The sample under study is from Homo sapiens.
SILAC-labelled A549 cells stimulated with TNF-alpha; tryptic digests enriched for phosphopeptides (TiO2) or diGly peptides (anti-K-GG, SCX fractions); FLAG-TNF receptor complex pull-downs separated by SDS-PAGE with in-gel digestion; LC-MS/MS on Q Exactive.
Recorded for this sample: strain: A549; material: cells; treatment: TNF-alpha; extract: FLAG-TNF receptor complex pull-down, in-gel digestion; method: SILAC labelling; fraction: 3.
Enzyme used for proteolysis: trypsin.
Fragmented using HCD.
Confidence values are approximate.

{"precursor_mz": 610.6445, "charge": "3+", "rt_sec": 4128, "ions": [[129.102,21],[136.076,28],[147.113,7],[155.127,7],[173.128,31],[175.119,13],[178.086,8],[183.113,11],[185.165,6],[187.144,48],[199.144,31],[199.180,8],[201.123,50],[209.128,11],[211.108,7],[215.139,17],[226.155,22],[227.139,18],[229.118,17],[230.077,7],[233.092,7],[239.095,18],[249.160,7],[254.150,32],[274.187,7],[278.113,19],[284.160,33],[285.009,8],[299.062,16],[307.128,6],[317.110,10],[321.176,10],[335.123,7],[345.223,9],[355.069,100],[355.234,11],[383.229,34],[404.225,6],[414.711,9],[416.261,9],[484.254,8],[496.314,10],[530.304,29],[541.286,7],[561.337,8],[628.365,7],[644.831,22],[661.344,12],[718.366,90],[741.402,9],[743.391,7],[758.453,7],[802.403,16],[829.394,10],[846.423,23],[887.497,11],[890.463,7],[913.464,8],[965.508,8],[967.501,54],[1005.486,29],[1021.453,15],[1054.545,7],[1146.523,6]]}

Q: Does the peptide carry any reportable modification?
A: Yes - acetylation on the N-terminus.

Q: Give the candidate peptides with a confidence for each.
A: (+42.01)-AIGVLTSGGDAQGMNAAVR (very strong, 99%)

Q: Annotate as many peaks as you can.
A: 175.119 (y1) | 199.144 (a2) | 209.128 (b2-H2O) | 227.139 (b2) | 230.077 (int GGD) | 274.187 (y2) | 284.160 (b3) | 317.110 (int SGGD) | 345.223 (y3) | 355.234 (a4) | 383.229 (b4) | 416.261 (y4) | 496.314 (b5) | 530.304 (y5) | 661.344 (y6) | 718.366 (y7) | 802.403 (y17(2+)) | 829.394 (y8-NH3) | 846.423 (y8) | 913.464 (b10) | 1146.523 (y12)

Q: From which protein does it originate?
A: ATP-dependent 6-phosphofructokinase, liver type (PFKL, P17858), residues 17 to 35 (not unique: other genes encoding it, 1).

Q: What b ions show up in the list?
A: b2, b3, b4, b5 and b10.

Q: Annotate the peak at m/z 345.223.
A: m/z 345.223: y3, the last 3 residues (AVR), charge 1+.

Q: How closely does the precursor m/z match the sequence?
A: Error +0.8 ppm vs. calculated m/z 610.6440.